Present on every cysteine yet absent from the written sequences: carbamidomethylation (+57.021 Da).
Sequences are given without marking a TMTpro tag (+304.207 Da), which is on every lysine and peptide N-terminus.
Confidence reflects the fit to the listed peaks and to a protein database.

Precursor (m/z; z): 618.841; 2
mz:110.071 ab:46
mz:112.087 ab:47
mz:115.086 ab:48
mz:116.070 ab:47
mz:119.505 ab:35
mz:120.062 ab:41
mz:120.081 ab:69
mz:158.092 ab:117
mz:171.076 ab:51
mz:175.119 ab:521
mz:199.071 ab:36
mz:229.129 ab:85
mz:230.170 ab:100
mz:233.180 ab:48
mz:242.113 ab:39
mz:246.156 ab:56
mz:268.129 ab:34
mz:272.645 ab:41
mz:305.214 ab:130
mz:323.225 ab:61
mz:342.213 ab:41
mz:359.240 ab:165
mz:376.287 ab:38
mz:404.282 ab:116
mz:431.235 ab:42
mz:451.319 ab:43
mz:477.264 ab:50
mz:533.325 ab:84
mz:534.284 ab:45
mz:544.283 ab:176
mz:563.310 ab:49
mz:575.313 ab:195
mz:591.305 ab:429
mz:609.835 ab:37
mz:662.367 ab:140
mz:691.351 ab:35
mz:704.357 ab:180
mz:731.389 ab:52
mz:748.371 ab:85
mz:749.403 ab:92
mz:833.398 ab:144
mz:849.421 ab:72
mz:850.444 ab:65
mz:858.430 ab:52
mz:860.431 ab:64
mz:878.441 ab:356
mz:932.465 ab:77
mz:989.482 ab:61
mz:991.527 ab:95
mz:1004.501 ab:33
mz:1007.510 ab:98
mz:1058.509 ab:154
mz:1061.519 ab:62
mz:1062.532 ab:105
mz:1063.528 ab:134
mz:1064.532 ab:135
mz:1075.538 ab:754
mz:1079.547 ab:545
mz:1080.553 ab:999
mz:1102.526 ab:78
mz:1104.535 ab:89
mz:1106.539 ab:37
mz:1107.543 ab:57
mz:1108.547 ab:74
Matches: {"VEESELAR": "confident"}
Modified residues: only the fixed ones | Calculated monoisotopic mass: 1235.6682 Da | Matched intensity: 35% | Cleavages seen: 7 of 7 | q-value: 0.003 | Protein match: Complement component C9 (C9, P02748) | Precursor neutral mass: 1235.667 Da
Identified fragments:
Imm-R-NH3 112.087
y1-NH3 158.092
y1 175.119
y2-NH3 229.129
y2 246.156
tag ion 305.214
y3-NH3 342.213
y3 359.240
a1 376.287
b1 404.282
b2 533.325
y5 575.313
precursor-H2O++ 609.835
b3 662.367
y6 704.357
b4-H2O 731.389
b4 749.403
y7 833.398
a5 850.444
b5-H2O 860.431
b5 878.441
b6 991.527

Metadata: Taxonomy: Homo sapiens. The protease here was trypsin. Fragmentation was carried out by HCD, with Orbitrap Exploris 480 as the instrument.